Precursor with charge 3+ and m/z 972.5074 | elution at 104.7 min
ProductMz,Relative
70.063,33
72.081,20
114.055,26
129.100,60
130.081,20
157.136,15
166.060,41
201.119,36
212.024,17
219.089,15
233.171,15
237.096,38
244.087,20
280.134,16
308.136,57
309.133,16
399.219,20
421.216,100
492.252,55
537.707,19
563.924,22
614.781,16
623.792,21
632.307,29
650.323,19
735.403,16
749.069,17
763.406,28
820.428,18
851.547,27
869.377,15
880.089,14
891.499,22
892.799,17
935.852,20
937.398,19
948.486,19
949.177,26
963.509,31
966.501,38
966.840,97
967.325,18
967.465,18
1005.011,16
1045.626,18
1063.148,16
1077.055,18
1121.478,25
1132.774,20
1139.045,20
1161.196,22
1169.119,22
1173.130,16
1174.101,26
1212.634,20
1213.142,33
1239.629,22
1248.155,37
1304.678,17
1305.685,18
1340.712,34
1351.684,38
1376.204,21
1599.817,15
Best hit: [+27.9949]-HAALASALGSLTWEKPLYSEFQQLAR
Assignment confidence: tentative, 40%
Precursor neutral mass: 2914.500 Da
Peaks accounted for: y11 (1351.684), y15++ (948.486), y16++ (1005.011), y18++ (1077.055), y20++ (1169.119), y21++ (1212.634), y22++ (1248.155), y23++ (1304.678), b1 (166.060), b2 (237.096), b3 (308.136), b4 (421.216), b5 (492.252), b7 (650.323), b8 (763.406), b9 (820.428), y22-NH3++ (1239.629), b2-H2O (219.089), b7-H2O (632.307), precursor-H2O+++ (966.501), precursor-NH3+++ (966.840), imm. P (70.063), y21++ 13C (1213.142)

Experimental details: Organism: Morus alba. Enzyme used for proteolysis: trypsin. Peptides were fragmented with CID and the spectra were recorded on 6550 iFunnel Q-TOF LC/MS.